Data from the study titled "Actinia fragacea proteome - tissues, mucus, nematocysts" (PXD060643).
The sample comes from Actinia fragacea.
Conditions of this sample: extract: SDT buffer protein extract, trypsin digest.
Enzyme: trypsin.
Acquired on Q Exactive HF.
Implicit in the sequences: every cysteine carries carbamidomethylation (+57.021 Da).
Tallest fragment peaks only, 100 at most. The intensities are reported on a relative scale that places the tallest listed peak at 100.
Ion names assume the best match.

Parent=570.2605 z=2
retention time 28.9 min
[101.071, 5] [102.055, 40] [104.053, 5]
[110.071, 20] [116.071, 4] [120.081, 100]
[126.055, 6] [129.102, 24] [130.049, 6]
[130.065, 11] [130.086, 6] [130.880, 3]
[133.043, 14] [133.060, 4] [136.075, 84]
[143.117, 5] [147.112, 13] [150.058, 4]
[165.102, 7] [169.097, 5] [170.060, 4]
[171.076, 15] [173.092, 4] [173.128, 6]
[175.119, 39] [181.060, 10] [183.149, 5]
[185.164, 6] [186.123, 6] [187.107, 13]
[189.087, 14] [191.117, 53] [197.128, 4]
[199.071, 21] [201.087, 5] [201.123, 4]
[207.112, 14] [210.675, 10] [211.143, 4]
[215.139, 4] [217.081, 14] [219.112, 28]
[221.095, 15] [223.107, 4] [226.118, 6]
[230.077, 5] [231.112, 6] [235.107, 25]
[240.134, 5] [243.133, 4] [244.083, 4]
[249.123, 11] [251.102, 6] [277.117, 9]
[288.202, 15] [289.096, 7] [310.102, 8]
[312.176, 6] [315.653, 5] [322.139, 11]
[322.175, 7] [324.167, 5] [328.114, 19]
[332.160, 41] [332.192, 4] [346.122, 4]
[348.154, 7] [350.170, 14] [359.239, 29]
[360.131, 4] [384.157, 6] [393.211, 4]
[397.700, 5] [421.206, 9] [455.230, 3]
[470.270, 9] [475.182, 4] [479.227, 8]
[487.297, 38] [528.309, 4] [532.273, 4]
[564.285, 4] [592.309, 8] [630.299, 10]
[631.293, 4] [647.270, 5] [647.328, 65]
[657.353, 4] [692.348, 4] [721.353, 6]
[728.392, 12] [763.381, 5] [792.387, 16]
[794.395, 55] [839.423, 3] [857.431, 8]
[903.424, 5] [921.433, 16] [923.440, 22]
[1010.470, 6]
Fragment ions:
y1 +R: 175.119
y2 +I: 288.202
y3 +A: 359.239
y4 +Q: 487.297
y5 +C: 647.328
y5++: 324.167
y6 +F: 794.395
y6++: 397.700
y7 +E: 923.440
y8 +S: 1010.470
b2 +ES: 217.081
b3 +E: 346.122
y4-NH3: 470.270
y5-NH3: 630.299
y5-NH3++: 315.653
b2-H2O: 199.071
b3-H2O: 328.114
b4-H2O: 475.182
a1: 102.055
a2: 189.087
internal-EF-CO: 249.123
internal-EF: 277.117
internal-CQ: 289.096
internal-CQA: 360.131
Q immonium: 101.071
F immonium: 120.081
C(cam) immonium: 133.043
Sequences that fit: {"ESEFCQAIR": "very strong, 99%"}
Chemical formula: C47H74N14O17S
Calculated monoisotopic mass: 1138.5077 Da
Error: -1.1 ppm
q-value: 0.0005
Protein match: Protein lin-7 homolog (LOC116293840, A0A6P8HQ15)
Location: 75-83
Cleavage: one end was not made by the enzyme